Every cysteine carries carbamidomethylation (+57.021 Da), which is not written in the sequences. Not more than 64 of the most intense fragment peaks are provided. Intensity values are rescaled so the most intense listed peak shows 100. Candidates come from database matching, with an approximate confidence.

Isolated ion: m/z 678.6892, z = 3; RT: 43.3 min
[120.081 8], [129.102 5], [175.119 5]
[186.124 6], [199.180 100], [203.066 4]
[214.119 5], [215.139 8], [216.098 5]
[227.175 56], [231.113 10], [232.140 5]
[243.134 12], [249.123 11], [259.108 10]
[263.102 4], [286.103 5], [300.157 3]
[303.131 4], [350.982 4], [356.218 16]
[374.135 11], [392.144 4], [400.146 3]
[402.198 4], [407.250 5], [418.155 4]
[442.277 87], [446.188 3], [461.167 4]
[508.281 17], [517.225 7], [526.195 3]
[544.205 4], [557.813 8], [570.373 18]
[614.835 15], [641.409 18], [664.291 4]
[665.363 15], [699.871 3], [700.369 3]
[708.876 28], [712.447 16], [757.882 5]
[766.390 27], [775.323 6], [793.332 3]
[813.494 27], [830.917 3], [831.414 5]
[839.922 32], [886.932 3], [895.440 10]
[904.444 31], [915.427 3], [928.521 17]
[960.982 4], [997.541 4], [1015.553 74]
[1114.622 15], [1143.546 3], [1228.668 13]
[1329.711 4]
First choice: LLEFDSTNVSDTAAKPLGR (99%)
Mods: none
Mass error: +1.4 ppm
Share of listed intensity explained: 89%
Cleavages seen: 17 of 18
Protein match: Glycosylated lysosomal membrane protein (GLMP, Q8WWB7)
Location: 127-145
Organism: Homo sapiens
Fragment ions: 120.081 immonium F; 175.119 y1; 186.124 internal NV-CO; 199.180 a2; 203.066 internal DS; 214.119 internal NV; 215.139 internal LE-CO; 216.098 internal TN; 227.175 b2; 232.140 y2; 243.134 internal LE; 263.102 internal FD; 303.131 internal STN; 356.218 b3; 374.135 internal EFD-H2O; 392.144 internal EFD; 402.198 internal STNV; 407.250 y8^2; 418.155 internal DSTN; 442.277 y4; 508.281 y10^2; 557.813 y11^2; 570.373 y5; 614.835 y12^2; 641.409 y6; 665.363 y13^2; 699.871 y14-H2O^2; 700.369 y14-NH3^2; 708.876 y14^2; 712.447 y7; 757.882 y15-NH3^2; 766.390 y15^2; 813.494 y8; 830.917 y16-H2O^2; 831.414 y16-NH3^2; 839.922 y16^2; 895.440 y17-H2O^2; 904.444 y17^2; 928.521 y9; 960.982 y18^2; 997.541 y10-H2O; 1015.553 y10; 1114.622 y11; 1228.668 y12; 1329.711 y13

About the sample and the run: The sample was obtained from Homo sapiens. Peptides were produced with trypsin as the protease. Fragmentation mode: HCD.